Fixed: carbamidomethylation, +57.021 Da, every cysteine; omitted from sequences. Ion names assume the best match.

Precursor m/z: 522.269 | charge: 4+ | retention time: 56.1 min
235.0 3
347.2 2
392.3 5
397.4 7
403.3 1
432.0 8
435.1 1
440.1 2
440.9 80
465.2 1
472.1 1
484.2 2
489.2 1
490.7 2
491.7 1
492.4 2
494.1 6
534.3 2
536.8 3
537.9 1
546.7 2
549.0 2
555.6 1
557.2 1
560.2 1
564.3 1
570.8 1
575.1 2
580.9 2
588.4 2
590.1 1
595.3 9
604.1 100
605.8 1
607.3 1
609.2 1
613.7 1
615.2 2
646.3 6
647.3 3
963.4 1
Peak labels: 392.3 y7++ | 440.9 y8++ | 595.3 b10-NH3++ or b10-H2O++ | 604.1 b10++ | 646.3 y6 | 647.3 y6 iso1
Top candidate: DKIRYQSLSDPHALDAEK (prob. 0.90)
Formula: C90H144N26O31 | Monoisotopic mass: 2085.0491 Da | Matched intensity: 73% | Bond coverage: 3 of 17 | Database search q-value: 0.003 | Protein's organism: Schizosaccharomyces pombe | Neutral mass: 2085.047 Da | Order taken from the database: D1-D10, A13-K18

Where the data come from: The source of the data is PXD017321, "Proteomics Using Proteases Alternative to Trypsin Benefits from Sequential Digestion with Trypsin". This one is from Schizosaccharomyces pombe OY26. Recorded for this sample: strain: oy26; material: whole cell lysate; extract: in-gel digest with AspN. The protein sample was treated with Asp-N for digestion. Precursors were fragmented using CID; instrument: LTQ Orbitrap Elite. Fragment tolerance: 0.5 m/z.